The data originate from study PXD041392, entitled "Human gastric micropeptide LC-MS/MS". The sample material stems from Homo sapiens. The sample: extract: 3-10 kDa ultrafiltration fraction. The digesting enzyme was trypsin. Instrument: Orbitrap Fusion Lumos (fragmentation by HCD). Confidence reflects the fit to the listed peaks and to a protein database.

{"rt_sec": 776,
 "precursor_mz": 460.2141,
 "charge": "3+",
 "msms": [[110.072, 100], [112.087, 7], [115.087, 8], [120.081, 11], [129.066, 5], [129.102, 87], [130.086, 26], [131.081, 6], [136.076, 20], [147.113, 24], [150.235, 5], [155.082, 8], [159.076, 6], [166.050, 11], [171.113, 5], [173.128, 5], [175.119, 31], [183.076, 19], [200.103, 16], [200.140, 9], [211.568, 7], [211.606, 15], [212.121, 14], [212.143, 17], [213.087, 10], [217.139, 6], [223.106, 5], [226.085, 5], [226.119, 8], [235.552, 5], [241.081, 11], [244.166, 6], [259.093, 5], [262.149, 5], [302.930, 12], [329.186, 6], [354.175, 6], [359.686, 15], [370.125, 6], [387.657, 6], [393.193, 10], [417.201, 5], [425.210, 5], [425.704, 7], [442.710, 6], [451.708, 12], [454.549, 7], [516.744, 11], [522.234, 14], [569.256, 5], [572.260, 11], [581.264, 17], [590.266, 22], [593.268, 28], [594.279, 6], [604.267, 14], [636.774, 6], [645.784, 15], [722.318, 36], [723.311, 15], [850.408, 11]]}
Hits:
  AQEEAKEAEMSR	99%
Chemical formula: C54H91N17O23S
Theoretical neutral mass: 1377.6194 Da
Share of listed intensity explained: 30%
Bonds covered: 8 of 11
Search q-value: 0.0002
Organism: Homo sapiens
Measured neutral mass: 1377.620 Da
Residues whose order the peaks leave open: A1-Q2, E3-A5
Labelled peaks: 112.087 -> imm R-NH3, 175.119 -> y1, 183.076 -> b2-NH3, 200.103 -> b2, 262.149 -> y2, 393.193 -> y3, 417.201 -> y7-NH3²⁺, 425.704 -> y7²⁺, 516.744 -> y9-H2O²⁺, 522.234 -> y4, 581.264 -> y10-H2O²⁺, 590.266 -> y10²⁺, 593.268 -> y5, 645.784 -> y11-NH3²⁺, 722.318 -> y6, 850.408 -> y7